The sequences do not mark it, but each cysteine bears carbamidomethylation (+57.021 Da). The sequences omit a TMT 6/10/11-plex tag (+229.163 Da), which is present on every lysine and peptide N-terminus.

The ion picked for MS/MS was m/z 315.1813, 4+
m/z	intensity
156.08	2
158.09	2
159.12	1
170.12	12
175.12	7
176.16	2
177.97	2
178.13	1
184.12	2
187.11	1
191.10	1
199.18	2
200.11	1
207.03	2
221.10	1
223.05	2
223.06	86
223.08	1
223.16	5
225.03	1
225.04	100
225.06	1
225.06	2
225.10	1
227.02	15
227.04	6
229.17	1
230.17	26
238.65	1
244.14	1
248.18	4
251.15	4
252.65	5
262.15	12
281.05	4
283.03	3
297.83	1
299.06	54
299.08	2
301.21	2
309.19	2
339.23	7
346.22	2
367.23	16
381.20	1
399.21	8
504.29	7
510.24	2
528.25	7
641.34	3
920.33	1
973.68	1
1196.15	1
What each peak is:
  175.12 y1 +R
  262.15 y2 +S
  399.21 y3 +H
  200.11 y3²⁺
  528.25 y4 +E
  641.34 y5 +I
  297.83 y7³⁺ +HL
  367.23 b1 +H
  184.12 b1²⁺
  504.29 b2 +H
  252.65 b2²⁺
  309.19 b3²⁺ +L
  158.09 y1-NH3
  244.14 y2-H2O
  381.20 y3-H2O
  191.10 y3-H2O²⁺
  510.24 y4-H2O
  339.23 a1
  230.17 intact tag
Hits:
* HHLIEHSR: 99%
Molecular formula: C52[13C]4H89N18[15N]O14; Calculated monoisotopic mass: 1256.6941 Da; Matched intensity: 25%; Cleavages seen: 7 of 7; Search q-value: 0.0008; Taxon: Homo sapiens; Neutral mass: 1256.696 Da; Order not shown by the fragments: none

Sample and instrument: The sample analysed here came from Homo sapiens. Sample conditions: material: lung tissue; clinical group: never-smoker lung adenocarcinoma without EGFR or ALK alteration; extract: tryptic peptides, high-pH reversed-phase fraction, global proteome; fraction: 10. For digestion, trypsin was used. Instrument used: Q Exactive. Fragmentation used: HCD.